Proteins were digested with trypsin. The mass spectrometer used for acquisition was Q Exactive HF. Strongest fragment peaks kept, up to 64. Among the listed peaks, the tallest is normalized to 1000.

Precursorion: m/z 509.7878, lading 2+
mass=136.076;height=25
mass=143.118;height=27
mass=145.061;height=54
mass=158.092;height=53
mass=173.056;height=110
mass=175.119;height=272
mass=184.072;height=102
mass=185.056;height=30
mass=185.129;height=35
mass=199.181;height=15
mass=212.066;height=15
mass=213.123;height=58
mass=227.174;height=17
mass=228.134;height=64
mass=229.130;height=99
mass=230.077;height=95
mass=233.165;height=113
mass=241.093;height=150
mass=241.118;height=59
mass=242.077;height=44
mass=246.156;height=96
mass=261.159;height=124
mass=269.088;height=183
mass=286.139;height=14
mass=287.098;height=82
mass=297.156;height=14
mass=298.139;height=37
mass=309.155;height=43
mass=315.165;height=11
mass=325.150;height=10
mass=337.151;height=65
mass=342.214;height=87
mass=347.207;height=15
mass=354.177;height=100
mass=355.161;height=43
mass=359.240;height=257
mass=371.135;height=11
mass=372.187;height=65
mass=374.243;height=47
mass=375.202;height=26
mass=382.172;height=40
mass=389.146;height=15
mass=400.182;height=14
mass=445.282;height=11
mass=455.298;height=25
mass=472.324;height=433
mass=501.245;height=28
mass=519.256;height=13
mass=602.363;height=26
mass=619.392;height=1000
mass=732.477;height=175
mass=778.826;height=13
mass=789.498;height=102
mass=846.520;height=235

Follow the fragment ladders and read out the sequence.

The uncharged mass of the precursor at m/z 509.7878 (2+) is 1017.561 Da.

y ladder, read from the C-terminal end, beginning with water plus a proton (19.018):
y1 175.119: +156.101 = R
y2 246.156: +71.037 = A
y3 359.240: +113.084 = L/I
y4 472.324: +113.084 = L/I
y5 619.392: +147.068 = F
y6 732.477: +113.085 = L/I
y7 789.498: +57.021 = G
y8 846.520: +57.022 = G
Intact peptide (MH+) less the final y ion: 172.05 = a gap that fits D + G (order open)

b series, read from the N-terminus, beginning at a proton (1.007):
b2 173.056: +172.049 = a gap that fits D + G (order open)
b3 230.077: +57.021 = G
b4 287.098: +57.021 = G
b5 400.182: +113.084 = L/I

From these steps alone: [172.049 Da]GGLFLLAR. Any L could be I.

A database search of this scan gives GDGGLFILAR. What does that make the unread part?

172.049: GD, 172.048 by calculation
Its calculated mass is 1017.561 Da, and the precursor gives 1017.561.

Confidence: confident, 99%
Interpreted peaks:
mz,ion
145.061,a2+
158.092,y1-NH3+
173.056,b2+
175.119,y1+
185.129,internal LA
199.181,internal IL-CO
212.066,b3-H2O+
227.174,internal IL
228.134,internal GGL
229.130,y2-NH3+
230.077,b3+
233.165,internal LF-CO
246.156,y2+
261.159,internal LF
269.088,b4-H2O+
287.098,b4+
342.214,y3-NH3+
359.240,y3+
372.187,a5+
374.243,internal LFI
375.202,internal GGLF
382.172,b5-H2O+
400.182,b5+
445.282,internal FILA
455.298,y4-NH3+
472.324,y4+
602.363,y5-NH3+
619.392,y5+
732.477,y6+
789.498,y7+
846.520,y8+